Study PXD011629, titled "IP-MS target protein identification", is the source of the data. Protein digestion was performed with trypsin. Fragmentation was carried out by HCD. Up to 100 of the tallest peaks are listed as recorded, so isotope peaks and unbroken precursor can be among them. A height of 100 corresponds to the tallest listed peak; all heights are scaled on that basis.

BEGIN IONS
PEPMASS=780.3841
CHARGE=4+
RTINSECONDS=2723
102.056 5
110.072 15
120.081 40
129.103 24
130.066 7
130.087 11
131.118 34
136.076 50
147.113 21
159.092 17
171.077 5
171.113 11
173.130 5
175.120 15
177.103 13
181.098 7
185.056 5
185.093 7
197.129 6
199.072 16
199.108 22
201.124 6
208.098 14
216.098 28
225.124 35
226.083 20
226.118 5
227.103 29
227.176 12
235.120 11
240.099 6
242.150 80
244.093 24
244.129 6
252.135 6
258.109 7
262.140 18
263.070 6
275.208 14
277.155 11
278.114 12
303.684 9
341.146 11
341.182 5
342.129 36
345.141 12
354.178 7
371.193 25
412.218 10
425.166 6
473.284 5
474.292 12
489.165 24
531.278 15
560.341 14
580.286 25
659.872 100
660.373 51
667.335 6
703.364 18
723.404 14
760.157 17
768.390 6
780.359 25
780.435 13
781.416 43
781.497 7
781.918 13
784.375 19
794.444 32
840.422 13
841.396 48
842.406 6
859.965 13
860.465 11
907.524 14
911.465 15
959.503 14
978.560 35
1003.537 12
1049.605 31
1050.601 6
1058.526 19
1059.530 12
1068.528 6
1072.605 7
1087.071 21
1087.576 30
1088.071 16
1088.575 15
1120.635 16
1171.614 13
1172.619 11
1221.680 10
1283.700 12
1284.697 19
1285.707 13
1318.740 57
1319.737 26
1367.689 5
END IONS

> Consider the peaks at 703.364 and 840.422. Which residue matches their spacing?
The distance between the peaks is 137.058, which fits the residue mass of histidine (H), 137.059.

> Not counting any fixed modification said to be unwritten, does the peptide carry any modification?
Yes, the peptide is modified: oxidation on M8.

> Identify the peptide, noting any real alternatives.
LQESPEDM[Oxidation]PAGQTPHTVILFAHNDLVDK [99%]

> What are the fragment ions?
147.11 [y1+], 262.14 [y2+], 474.29 [y4+], 703.36 [y6+], 840.42 [y7+], 911.47 [y8+], 1058.53 [y9+], 1171.61 [y10+], 1284.70 [y11+], 859.97 [y15++], 1087.07 [y20++], 242.15 [b2+], 371.19 [b3+], 129.10 [y1-H2O+], 130.09 [y1-NH3+], 244.13 [y2-H2O+], 225.12 [b2-NH3+], 226.12 [internal-PAG], 342.13 [internal-PED], 345.14 [internal-QES], 354.18 [internal-PAGQ], 489.17 [internal-PEDM[Oxidation]], 102.06 [imm(E)], 110.07 [imm(H)], 120.08 [imm(F)], 860.47 [y15++ M+1], 1059.53 [y9+ M+1], 1087.58 [y20++ M+1], 1088.07 [y20++ M+2], 1088.58 [y20++ M+3], 1172.62 [y10+ M+1], 1285.71 [y11+ M+1]